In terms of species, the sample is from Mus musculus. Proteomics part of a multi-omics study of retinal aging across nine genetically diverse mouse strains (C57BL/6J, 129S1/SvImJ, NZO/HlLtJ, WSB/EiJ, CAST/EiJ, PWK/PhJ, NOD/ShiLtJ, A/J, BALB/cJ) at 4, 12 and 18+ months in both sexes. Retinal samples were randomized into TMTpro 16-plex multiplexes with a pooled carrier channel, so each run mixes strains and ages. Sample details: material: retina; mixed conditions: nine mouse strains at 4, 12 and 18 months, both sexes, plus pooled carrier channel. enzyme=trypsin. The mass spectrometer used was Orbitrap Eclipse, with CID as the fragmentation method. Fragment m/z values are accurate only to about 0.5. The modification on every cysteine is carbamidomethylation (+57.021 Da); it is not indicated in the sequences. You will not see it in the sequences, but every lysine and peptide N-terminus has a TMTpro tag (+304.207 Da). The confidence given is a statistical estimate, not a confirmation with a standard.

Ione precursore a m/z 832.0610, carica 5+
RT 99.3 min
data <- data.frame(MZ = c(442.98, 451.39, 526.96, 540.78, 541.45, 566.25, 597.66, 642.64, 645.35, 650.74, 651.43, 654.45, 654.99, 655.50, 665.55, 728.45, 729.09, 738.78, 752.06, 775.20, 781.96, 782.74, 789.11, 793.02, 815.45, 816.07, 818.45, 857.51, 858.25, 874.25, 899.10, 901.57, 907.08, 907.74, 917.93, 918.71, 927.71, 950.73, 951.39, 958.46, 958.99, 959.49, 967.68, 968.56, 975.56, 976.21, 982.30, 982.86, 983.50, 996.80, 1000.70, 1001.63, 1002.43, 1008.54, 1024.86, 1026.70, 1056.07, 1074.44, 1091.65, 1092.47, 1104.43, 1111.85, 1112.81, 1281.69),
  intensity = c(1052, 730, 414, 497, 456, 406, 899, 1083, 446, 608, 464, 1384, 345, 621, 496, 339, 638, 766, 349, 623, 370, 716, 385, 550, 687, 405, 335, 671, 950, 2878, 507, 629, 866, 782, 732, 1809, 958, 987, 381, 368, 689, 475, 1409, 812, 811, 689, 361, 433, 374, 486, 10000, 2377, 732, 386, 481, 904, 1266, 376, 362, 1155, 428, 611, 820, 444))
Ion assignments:
mz,ion
451.39,y1
566.25,y2
665.55,y3
642.64,y6^2
907.08,y11^2
975.56,y12^2
950.73,y20^3
442.98,b2^2
597.66,b5^2
654.45,b6^2
967.68,b12^2
858.25,b17^3
Match: KFPVLNPATEEVICHVEEGDKADVDK
Confidence in the match: confident, 99%
PTMs: only the fixed ones | Formula: C160[13C]28H303N37[15N]8O56S | Monoisotopic mass: 4155.2668 Da | Share of listed intensity explained: 20% | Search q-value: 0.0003 | Order not fixed by the main ion series: K1-F2, P3-L5, P7-V12, I13-C14, V16-E17, E18-D20, K21-D23